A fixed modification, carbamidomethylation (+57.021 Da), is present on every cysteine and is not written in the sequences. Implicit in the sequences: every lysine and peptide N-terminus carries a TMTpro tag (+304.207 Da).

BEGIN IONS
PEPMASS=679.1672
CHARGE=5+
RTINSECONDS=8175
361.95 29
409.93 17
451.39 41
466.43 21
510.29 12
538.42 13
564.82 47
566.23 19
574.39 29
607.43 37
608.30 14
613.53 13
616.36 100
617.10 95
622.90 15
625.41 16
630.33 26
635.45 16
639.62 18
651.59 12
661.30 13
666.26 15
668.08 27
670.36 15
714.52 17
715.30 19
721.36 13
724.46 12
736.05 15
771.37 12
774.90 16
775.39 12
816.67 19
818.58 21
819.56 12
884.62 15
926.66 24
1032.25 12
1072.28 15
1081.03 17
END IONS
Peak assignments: 451.39 [y1] | 538.42 [y2] | 625.41 [y3] | 361.95 [y4 2+] | 818.58 [b5] | 926.66 [b15 2+] | 1081.03 [b18 2+] | 607.43 [y3-H2O] | 816.67 [b13-H2O 2+] | 1072.28 [b18-H2O 2+] | 616.36 [b3-H2O or y9 2+] | 608.30 [y3-H2O 13C] | 819.56 [b5 13C]
Best match: EAEALLQSMGLTTDSPIVPPPMSPSSK (90%)
Modified residues: only the fixed ones
Elemental formula: C136[13C]14H249N31[15N]4O48S2
Precursor error: +2.5 ppm
Protein: Cytoplasmic dynein 1 intermediate chain 2 (Dync1i2, O88487)
Protein positions: 59-85
Taxon: Mus musculus
Observed mass: 3390.800 Da
Stretches of unproven order: E1-L5, L6-S15, P16-V18, P19-S23

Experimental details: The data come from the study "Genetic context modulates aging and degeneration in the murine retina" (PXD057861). Source species: Mus musculus. Conditions of this sample: material: retina; mixed conditions: nine mouse strains at 4, 12 and 18 months, both sexes, plus pooled carrier channel. Proteolysis: trypsin. Spectra were recorded on Orbitrap Eclipse using CID fragmentation. Expect fragment mass errors of up to 0.5 m/z.